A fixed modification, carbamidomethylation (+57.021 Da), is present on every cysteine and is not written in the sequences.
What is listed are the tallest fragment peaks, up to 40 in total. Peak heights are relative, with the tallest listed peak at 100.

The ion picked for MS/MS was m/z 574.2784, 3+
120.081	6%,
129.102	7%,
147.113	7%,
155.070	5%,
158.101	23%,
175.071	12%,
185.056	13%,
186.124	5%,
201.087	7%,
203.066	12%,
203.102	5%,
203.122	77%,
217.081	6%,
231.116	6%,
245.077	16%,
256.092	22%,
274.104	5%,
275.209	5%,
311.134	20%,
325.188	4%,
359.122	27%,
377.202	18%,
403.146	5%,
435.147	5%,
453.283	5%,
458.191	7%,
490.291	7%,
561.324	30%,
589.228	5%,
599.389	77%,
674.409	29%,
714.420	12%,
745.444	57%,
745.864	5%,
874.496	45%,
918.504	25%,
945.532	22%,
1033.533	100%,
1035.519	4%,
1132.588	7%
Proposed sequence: MVDENVN(+0.98)GFDPNIKK (confident)
Mods: deamidation on N7
Elemental formula: C74H117N19O26S
Monoisotopic mass: 1719.8138 Da
Precursor mass error: -0.2 ppm
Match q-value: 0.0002
Ion assignments: 120.081: imm(F) | 129.102: y1-H2O+ | 147.113: y1+ | 203.122: a2+ | 217.081: internal DE-CO | 231.116: b2+ | 245.077: internal DE | 275.209: y2+ | 325.188: internal PNI | 359.122: internal DEN | 453.283: internal PNIK | 458.191: internal VDEN | 589.228: b5+ | 599.389: y5+ | 714.420: y6+ | 745.864: y13++ | 918.504: y8+ | 1033.533: y9+ | 1132.588: y10+

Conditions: Species in the dataset: Spodoptera frugiperda and Trichoplusia ni. Recorded for this sample: strain: High Five; material: cells; extract: tryptic peptides, high pH reversed-phase prefractionated; method: MaxQuant Andromeda peak list, HCD FTMS. Proteins were cut into peptides with trypsin. Multiply charged fragments may be listed at their singly charged m/z, since the data were charge-deconvoluted.